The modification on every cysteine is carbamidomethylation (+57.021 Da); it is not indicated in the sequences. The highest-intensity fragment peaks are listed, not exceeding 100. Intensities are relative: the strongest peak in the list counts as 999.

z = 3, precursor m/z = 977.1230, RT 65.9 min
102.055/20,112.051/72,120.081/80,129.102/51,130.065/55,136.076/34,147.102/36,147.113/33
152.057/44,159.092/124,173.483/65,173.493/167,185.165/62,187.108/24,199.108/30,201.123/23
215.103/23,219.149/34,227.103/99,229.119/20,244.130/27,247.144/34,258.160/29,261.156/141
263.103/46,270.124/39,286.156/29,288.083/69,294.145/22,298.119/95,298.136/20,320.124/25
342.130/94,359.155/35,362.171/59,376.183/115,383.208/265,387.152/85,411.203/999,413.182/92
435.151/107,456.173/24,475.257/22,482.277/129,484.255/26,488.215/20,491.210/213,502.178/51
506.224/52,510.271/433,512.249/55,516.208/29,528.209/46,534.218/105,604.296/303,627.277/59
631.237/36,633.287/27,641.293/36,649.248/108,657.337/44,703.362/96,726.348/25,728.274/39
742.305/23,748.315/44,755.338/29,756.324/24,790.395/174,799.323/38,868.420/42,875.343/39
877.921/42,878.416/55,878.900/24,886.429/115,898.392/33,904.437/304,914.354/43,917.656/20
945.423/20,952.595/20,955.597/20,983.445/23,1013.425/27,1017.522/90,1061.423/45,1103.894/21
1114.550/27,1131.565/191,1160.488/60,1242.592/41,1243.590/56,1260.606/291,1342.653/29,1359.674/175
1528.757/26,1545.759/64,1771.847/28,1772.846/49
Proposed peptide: [Gln->pyro-Glu]-QWIVFDGDVDPEWVENLNSVLDDNK
Confidence in the match: 99%
PTMs: cyclisation to pyroglutamate on the N-terminus
Formula: C132H189N31O45
Mass error: +0.6 ppm
Matched intensity: 77%
Protein match: Cytoplasmic dynein 1 heavy chain 1 (DYNC1H1, Q14204)
Residues: 2299-2323
Protein's organism: Homo sapiens
Measured neutral mass: 2928.347 Da
Order not fixed by the main ion series: Q1-W2, D6-D10, P11-E12
Identified fragments:
102.055: imm E
120.081: imm F
129.102: y1-H2O
147.113: y1
159.092: imm W
187.108: SV internal
199.108: PE-CO internal
201.123: VE-CO internal
215.103: DV internal
219.149: VF-CO internal
227.103: PE internal
229.119: VE internal
244.130: y2-NH3
247.144: VF internal
258.160: WV-CO internal
261.156: y2
263.103: FD internal
270.124: a2
286.156: WV internal
288.083: DGD internal
298.119: b2
320.124: FDG internal
342.130: DPE internal
359.155: y3-NH3
362.171: VFD internal
376.183: y3
383.208: a3
387.152: DGDV internal
411.203: b3
413.182: PEW internal
435.151: FDGD internal
475.257: IVFD internal
482.277: a4
491.210: y4
510.271: b4
512.249: PEWV internal
528.209: DPEW internal
604.296: y5
641.293: PEWVE internal
657.337: b5
703.362: y6
755.338: b6-NH3
790.395: y7
877.921: y15-NH3^2
878.416: y15-NH3^2 isotope
886.429: y15^2
904.437: y8
1017.522: y9
1131.565: y10
1242.592: y11-H2O
1243.590: y11-NH3
1260.606: y11
1342.653: y12-NH3
1359.674: y12
1545.759: y13
1771.847: y15
1772.846: y15 isotope

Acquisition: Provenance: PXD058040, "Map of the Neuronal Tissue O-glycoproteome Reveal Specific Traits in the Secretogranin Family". organism=Homo sapiens. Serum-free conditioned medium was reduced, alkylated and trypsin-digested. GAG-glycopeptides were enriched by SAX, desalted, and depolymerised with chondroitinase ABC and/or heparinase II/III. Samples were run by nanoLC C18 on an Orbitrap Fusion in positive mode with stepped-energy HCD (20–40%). The sample: strain: SH-SY5Y; material: conditioned culture medium (secretome); genotype: wild type; medium: serum-free RPMI. Digestion was done with trypsin. Note that the data were acquired on Orbitrap Fusion with HCD fragmentation.